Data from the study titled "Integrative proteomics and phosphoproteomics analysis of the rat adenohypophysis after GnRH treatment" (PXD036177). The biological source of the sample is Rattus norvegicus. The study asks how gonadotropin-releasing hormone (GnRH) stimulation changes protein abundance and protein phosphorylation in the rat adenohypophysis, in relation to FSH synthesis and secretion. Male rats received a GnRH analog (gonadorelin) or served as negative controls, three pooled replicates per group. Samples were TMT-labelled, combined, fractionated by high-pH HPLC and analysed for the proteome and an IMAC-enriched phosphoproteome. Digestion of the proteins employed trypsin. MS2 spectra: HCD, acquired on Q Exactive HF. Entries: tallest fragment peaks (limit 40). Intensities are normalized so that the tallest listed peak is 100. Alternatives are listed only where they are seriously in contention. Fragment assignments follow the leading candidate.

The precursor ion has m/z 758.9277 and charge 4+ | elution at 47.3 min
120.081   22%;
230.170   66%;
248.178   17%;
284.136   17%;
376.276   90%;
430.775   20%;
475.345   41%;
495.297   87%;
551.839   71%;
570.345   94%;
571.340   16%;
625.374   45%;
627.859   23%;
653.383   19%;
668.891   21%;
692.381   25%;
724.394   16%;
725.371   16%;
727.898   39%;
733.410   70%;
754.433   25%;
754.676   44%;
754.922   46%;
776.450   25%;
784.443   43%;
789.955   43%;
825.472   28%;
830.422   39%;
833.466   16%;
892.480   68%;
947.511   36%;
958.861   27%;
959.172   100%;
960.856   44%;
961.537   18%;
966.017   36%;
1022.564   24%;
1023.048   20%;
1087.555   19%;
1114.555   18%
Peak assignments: 376.276 y1 | 653.383 y3 | 570.345 y5^2 | 627.859 y6^2 | 692.381 y7^2 | 727.898 y8^2 | 784.443 y9^2 | 892.480 y11^2 | 966.017 y12^2 | 1022.564 y13^2 | 430.775 b3^2 | 495.297 b4^2 | 551.839 b5^2 | 625.374 b6^2 | 668.891 b7^2 | 733.410 b8^2 | 789.955 b9^2 | 825.472 b10^2 | 947.511 b12^2 | 754.676 parent-NH3^4 | 120.081 immonium F | 230.170 whole tag | 754.922 parent-NH3^4 isotope
Proposed peptides:
1) [+229.1629]-K[+229.1629]C[+57.0215]LELFSELAEDK[+229.1629]ENYK[+229.1629] (0.99)
Matched intensity: 69%
Backbone bonds with an ion: 12 of 16
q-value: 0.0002
Protein: Heat shock protein HSP 90-beta (Hsp90ab1, P34058)
Organism: Rattus norvegicus
Measured neutral mass: 3031.682 Da
Order not fixed by the main ion series: K1-L3, K13-E14, N15-Y16